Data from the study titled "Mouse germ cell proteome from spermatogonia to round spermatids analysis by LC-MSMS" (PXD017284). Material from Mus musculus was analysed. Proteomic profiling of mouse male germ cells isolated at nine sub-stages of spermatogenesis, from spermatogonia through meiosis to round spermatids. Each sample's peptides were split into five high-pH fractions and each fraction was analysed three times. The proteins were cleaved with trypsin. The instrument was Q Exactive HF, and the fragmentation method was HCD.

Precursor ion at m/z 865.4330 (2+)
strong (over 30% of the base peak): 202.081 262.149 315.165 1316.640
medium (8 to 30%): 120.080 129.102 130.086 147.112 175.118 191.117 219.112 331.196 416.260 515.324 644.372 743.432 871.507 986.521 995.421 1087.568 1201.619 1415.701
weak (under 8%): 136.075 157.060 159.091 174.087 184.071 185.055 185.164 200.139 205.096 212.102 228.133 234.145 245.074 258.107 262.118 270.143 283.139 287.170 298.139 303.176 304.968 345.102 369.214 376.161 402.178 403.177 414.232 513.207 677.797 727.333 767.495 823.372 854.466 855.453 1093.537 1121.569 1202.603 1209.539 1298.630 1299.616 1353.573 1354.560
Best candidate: SNLVDNTN[Deamidated]QVEVLQR
Confidence: 0.99
Modifications: deamidation on N8 | Elemental formula: C71H120N22O28 | Calculated monoisotopic mass: 1728.8642 Da | Residues whose order the peaks leave open: S1-N2, N8-Q9
Interpreted peaks: 175.118 (y1+ +R), 303.176 (y2+ +Q), 416.260 (y3+ +L), 515.324 (y4+ +V), 644.372 (y5+ +E), 743.432 (y6+ +V), 986.521 (y8+ +N[Deamidated]Q), 1087.568 (y9+ +T), 1201.619 (y10+ +N), 1316.640 (y11+ +D), 1415.701 (y12+ +V), 202.081 (b2+ +SN), 315.165 (b3+ +L), 414.232 (b4+ +V), 854.466 (y7-NH3+), 1298.630 (y11-H2O+), 1299.616 (y11-NH3+), 184.071 (b2-H2O+), 185.055 (b2-NH3+), 298.139 (b3-NH3+), 174.087 (a2+), 287.170 (a3+), 200.139 (internal NL-CO), 228.133 (internal NL)